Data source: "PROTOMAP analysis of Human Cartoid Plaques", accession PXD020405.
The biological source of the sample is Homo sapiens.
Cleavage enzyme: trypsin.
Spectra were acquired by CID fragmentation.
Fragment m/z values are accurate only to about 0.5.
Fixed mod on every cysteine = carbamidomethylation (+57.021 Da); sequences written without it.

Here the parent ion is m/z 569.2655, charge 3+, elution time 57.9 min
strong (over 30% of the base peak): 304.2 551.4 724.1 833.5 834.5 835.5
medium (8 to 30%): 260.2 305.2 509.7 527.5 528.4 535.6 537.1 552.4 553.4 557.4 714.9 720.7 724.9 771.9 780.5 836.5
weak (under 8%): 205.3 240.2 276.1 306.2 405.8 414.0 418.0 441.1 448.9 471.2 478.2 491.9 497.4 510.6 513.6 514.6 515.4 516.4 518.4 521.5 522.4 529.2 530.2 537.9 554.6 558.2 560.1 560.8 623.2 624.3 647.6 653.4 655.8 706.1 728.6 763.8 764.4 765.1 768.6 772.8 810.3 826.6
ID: FQFHYSADGTYELK
Assignment confidence: 99%
Modified residues: none; Molecular formula: C80H108N18O24; Calculated monoisotopic mass: 1704.7784 Da; Precursor mass error: -2.2 ppm; Matched intensity: 16%; Species: Homo sapiens; Measured neutral mass: 1704.775 Da
What each peak is: y2 (260.2); b2 (276.1); b9²⁺ (527.5); y5 (653.4); b12-H2O²⁺ (714.9); b12²⁺ (724.1); b6 (810.3)